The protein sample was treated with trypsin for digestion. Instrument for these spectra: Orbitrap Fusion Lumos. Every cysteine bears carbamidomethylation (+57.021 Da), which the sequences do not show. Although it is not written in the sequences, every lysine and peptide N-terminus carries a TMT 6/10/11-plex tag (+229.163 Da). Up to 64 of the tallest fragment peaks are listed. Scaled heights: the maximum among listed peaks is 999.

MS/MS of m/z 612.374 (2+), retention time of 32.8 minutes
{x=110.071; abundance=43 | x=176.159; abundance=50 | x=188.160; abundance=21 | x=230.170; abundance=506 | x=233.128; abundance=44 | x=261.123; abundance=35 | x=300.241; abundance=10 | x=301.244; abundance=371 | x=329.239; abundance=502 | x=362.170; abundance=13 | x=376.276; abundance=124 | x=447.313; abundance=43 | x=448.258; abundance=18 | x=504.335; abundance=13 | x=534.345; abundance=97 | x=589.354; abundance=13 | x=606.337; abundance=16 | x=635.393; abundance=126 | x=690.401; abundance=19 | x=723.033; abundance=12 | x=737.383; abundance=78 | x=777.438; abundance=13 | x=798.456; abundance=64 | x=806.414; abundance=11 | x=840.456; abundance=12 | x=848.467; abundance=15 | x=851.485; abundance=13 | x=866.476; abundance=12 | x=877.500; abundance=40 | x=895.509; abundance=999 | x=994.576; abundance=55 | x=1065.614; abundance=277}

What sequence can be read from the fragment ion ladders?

With a charge of 2+, the precursor at m/z 612.374 amounts to 1222.733 Da as a neutral molecule.

y series, C-terminal residue first, counted from water plus a proton (19.018):
y1 376.276: +357.258 = K(+229.16)
y2 447.313: +71.037 = A
y3 534.345: +87.032 = S
y4 635.393: +101.048 = T
y5 798.456: +163.063 = Y
y6 895.509: +97.053 = P
Step from the final y ion to the whole peptide (MH+): 328.23 = V with the terminal +229.16

Starting from a proton (1.007), the b series reads from the N-terminus:
b1 329.239: +328.232 = V with the terminal +229.16
b3 589.354: +260.115 = a gap that could be L/I + M(+15.99), or P + Y
b4 690.401: +101.047 = T
b5 777.438: +87.037 = S
b6 848.467: +71.029 = A
Remainder from the last b ion to MH+ minus water: 357.26 = K(+229.16)

The match is VPYTSAK (calculated mass 1222.733 Da).

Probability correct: 99%
Annotation: intact tag at 230.170; PY-CO internal at 233.128; PY internal at 261.123; a1 at 301.244; b1 at 329.239; PYT internal at 362.170; y1 at 376.276; y2 at 447.313; y6 2+ at 448.258; y3 at 534.345; b3 at 589.354; y4 at 635.393; b4 at 690.401; b5 at 777.438; y5 at 798.456; b6 at 848.467; y6-H2O at 877.500; y6 at 895.509